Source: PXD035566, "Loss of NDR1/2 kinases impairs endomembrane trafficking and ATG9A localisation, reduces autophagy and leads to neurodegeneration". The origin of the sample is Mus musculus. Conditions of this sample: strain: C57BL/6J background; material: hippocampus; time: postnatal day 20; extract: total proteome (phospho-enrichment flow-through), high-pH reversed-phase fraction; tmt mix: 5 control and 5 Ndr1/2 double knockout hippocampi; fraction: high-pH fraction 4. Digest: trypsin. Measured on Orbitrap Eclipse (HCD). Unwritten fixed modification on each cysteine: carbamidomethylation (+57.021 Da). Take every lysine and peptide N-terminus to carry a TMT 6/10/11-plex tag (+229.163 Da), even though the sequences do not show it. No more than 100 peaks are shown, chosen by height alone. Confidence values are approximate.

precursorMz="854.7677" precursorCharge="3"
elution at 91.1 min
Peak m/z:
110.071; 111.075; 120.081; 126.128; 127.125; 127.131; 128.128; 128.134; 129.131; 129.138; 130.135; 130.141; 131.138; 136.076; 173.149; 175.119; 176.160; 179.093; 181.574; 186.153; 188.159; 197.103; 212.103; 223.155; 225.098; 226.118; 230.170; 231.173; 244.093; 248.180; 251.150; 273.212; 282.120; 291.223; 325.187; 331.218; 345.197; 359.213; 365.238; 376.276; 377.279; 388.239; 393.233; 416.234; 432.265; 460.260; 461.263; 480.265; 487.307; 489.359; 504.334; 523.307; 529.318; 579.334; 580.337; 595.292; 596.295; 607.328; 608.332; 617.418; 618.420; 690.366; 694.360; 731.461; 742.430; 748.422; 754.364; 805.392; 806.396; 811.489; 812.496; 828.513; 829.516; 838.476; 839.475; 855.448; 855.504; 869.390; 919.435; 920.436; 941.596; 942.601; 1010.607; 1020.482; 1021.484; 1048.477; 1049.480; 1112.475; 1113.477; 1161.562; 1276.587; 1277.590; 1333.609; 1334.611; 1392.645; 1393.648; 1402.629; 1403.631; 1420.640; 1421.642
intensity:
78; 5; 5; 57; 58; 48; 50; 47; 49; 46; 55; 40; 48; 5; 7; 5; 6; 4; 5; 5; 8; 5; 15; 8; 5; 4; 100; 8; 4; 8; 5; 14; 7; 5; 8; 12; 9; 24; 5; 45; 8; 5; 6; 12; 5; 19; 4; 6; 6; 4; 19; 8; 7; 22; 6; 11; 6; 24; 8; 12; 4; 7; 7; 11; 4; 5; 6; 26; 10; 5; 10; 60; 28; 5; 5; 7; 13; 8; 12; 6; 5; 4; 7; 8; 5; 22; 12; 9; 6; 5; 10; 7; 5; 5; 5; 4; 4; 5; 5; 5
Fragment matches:
ion	m/z
whole tag	230.170
imm H	110.071
y5	828.513
reporter	127.125
reporter	126.128
reporter	130.135
reporter	128.128
reporter	129.131
reporter	131.138
reporter	127.131
reporter	128.134
reporter	129.138
y1	376.276
reporter	130.141
y5 isotope	829.516
b5-CH4SO	805.392
b1	359.213
b3	607.328
a3	579.334
b7-CH4SO	1048.477
y2	504.334
b2	460.260
internal PN	212.103
y3	617.418
a1	331.218
b6-CH4SO	919.435
b7-CH4SO isotope	1049.480
y4	731.461
b5-CH4SO isotope	806.396
b9-CH4SO	1276.587
b7	1112.475
whole tag isotope	231.173
internal HL-CO	223.155
y1 isotope	377.279
b3 isotope	608.332
internal LPN	325.187
b5	869.390
b9-CH4SO isotope	1277.590
b4-CH4SO	690.366
internal GSH	282.120
a3 isotope	580.337
b4	754.364
b6-CH4SO isotope	920.436
y2-NH3	487.307
b7 isotope	1113.477
internal SH	225.098
imm F	120.081
internal HL	251.150
y5-NH3	811.489
internal SH-CO	197.103
y6	941.596
b11-CH4SO isotope	1421.642
imm H isotope	111.075
b10-CH4SO isotope	1334.611
b10-CH4SO	1333.609
b8-CH4SO	1161.562
a2	432.265
b11-CH4SO	1420.640
b2 isotope	461.263
internal NE	244.093
y6 isotope	942.601
y3 isotope	618.420
Peptide call: ETFM(+15.99)DNEIDGSHLPNLQK (very strong)
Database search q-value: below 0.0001 | Protein match: SH3 and multiple ankyrin repeat domains protein 2 (Shank2, Q80Z38) | Residues: 1432-1449 | Species: Mus musculus